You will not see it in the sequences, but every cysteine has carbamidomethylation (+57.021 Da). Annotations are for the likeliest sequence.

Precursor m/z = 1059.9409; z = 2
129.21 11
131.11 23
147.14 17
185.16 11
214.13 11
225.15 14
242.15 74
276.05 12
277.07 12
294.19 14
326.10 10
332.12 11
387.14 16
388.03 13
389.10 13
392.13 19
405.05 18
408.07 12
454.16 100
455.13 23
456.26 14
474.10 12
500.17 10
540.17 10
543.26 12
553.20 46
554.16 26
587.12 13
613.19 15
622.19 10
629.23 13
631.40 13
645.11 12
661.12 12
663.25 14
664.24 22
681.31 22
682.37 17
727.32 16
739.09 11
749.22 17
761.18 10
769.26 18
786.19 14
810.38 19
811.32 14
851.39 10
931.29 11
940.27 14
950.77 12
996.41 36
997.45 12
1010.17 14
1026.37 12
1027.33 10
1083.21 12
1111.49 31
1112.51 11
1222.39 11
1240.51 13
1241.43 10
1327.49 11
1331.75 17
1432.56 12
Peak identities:
147.14 → y1 +K
294.19 → y2 +F
454.16 → y3 +C
553.20 → y4 +V
681.31 → y5 +Q
810.38 → y6 +E
996.41 → y8 +GE
242.15 → b2 +LQ
389.10 → b3 +F
225.15 → b2-17
500.17 → b4-18
214.13 → a2
664.24 → y5-17 or y11^2
455.13 → y3 iso1
997.45 → y8 iso1
Candidate peptides: {"LQFEDCSENGEEQVCFK": "99%"}
Modifications: only the fixed ones
Chemical formula: C88H131N23O34S2
Share of listed intensity explained: 39%
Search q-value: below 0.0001
Source protein: Basic membrane lipoprotein (Tery_3674, Q10YD9)
Residues: 339-355
Taxon: Trichodesmium erythraeum
Neutral mass: 2117.867 Da

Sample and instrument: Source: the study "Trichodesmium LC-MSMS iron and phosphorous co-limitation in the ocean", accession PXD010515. Source species: Trichodesmium erythraeum IMS101. Recorded for this sample: strain: IMS101. Digestion was done with trypsin. MS used: Orbitrap Fusion. Low-resolution MS/MS; allow 0.5 m/z on fragment masses.